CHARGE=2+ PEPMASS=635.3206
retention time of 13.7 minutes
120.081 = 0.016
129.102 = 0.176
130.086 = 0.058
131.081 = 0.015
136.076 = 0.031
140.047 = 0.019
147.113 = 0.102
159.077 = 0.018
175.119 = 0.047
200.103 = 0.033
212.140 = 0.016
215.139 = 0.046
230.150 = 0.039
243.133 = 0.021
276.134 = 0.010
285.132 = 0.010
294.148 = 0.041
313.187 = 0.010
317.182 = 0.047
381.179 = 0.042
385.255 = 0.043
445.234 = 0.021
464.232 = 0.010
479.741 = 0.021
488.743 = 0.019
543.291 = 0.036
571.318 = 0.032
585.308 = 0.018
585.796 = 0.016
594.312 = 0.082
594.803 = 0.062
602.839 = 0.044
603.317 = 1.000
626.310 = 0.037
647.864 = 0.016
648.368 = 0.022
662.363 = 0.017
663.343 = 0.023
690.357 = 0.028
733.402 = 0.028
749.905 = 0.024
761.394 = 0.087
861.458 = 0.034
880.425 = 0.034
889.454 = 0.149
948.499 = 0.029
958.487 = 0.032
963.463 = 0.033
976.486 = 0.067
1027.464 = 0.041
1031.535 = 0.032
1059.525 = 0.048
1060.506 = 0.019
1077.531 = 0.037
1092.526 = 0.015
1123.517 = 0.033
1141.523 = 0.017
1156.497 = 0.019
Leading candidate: SALRDFAQSM[Oxidation]K [high]
Elemental formula: C53H88N16O18S
Precursor error: +6.6 ppm
Explained intensity: 71%
Cleavages seen: 7 of 10
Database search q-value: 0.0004
Protein match: Rootletin (CROCC, A0A2B4S4W2)
Marked peaks: 147.113 y1 | 294.148 y2 | 381.179 y3 | 159.077 b2 | 543.291 b5 | 690.357 b6 | 761.394 b7 | 889.454 b8 | 445.234 b8++ | 976.486 b9 | 488.743 b9++ | 1123.517 b10 | 129.102 y1-H2O | 130.086 y1-NH3 | 230.150 y2-CH4SO | 317.182 y3-CH4SO | 663.343 y6-CH4SO | 479.741 b9-H2O++ | 1059.525 b10-CH4SO | 131.081 a2 | 662.363 a6 | 733.402 a7 | 861.458 a8 | 603.317 parent-CH4SO++ | 626.310 parent-H2O++ | 120.081 F immonium

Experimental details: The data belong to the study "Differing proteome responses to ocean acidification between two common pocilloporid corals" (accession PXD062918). Material from Stylophora pistillata was analysed. Sample details: material: whole body tissue; treatment: seawater pCO2 ~940 ppm; time: 62 days; medium: seawater at 28 C; method: Q Exactive HF, label-free. The protein sample was treated with trypsin for digestion. The peptide ions were fragmented by HCD.